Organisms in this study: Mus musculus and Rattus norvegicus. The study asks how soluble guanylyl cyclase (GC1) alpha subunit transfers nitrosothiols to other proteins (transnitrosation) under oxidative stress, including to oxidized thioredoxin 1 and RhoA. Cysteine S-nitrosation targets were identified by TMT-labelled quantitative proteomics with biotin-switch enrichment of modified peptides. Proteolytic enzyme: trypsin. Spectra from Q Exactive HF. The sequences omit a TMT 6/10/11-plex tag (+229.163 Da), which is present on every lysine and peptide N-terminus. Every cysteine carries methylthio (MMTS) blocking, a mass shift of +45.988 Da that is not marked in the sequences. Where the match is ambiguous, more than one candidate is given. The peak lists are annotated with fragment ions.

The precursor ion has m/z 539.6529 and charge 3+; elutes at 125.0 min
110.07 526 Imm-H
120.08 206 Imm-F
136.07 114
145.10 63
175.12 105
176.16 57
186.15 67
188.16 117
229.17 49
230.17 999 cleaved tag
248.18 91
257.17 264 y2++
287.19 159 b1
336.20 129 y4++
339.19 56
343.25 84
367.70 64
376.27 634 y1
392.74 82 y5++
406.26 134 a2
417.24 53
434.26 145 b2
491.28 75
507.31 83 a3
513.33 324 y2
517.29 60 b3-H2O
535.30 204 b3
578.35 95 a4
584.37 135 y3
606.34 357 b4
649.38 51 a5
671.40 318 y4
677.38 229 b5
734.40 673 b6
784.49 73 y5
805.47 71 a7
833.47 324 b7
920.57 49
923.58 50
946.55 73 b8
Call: GFTAAGVLSAHK
How sure: 0.99
Mods: only the fixed ones | Chemical formula: C68[13C]8H123N17[15N]2O19 | Calculated mass: 1615.9452 Da | Explained intensity: 85% | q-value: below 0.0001 | Neutral mass: 1615.937 Da | Residues whose order the peaks leave open: none